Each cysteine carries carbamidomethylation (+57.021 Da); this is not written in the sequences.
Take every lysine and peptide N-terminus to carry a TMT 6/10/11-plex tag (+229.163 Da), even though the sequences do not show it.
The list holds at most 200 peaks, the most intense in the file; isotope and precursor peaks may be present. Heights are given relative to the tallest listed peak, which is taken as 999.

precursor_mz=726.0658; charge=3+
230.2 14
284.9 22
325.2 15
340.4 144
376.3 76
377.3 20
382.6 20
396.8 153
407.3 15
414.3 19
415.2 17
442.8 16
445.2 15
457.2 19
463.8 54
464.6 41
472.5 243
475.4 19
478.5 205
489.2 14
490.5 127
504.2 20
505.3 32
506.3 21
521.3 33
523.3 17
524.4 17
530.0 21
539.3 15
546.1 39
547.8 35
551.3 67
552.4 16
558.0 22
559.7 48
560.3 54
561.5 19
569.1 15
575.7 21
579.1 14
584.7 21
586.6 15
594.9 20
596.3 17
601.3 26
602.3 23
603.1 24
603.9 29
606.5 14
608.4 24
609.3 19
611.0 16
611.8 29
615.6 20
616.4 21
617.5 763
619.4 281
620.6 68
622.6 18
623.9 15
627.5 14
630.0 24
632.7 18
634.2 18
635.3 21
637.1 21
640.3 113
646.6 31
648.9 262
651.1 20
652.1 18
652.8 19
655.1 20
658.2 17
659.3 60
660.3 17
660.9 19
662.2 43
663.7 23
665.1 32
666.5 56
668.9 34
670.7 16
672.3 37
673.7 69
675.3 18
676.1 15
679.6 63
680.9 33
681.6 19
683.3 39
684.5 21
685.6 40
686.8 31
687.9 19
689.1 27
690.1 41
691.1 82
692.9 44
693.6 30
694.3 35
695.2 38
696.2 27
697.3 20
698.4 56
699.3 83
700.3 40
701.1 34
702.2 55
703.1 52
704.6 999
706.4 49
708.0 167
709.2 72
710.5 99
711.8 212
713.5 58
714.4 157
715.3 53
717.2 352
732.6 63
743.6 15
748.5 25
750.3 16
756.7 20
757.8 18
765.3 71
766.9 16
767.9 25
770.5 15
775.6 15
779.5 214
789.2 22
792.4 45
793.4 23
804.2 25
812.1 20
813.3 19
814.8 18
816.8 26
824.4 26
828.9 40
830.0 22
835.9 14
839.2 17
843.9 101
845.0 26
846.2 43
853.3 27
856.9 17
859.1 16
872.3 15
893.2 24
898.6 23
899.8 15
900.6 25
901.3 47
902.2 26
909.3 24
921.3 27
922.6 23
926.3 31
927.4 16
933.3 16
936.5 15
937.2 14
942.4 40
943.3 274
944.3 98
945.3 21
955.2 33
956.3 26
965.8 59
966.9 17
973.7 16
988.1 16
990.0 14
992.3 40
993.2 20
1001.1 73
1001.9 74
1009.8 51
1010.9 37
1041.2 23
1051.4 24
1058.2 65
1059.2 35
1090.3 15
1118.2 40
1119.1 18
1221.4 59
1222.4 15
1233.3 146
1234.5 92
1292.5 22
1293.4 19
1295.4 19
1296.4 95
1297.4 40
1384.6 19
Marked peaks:
617.5 b8 2+
619.4 y3
943.3 y6
472.5 y6 2+ or y2-H2O
779.5 b11 2+
478.5 b6 2+
396.8 b5 2+
340.4 b4 2+
490.5 y2
843.9 b12 2+
944.3 y6 M+1
376.3 y1
551.3 b3
732.6 y4
377.3 y1 M+1
552.4 b3 M+1
Interpretation: ALHQLYYDPNIENK (firm, 99%)
Modifications: only the fixed ones
Order not fixed by the main ion series: A1-H3, Y7-D8, P9-N10

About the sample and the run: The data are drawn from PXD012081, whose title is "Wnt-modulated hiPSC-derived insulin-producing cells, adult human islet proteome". The sample material stems from Homo sapiens. Recorded for this sample: run type: fraction series; material: hiPSC-derived pancreatic endocrine cells and adult pancreatic islets (mixed in TMT pool); extract: basic pH reversed-phase peptide fraction. Cleaved with trypsin. Note that the data were acquired on Orbitrap Fusion with CID fragmentation. Fragments were measured at unit resolution, so match them within 0.5 m/z.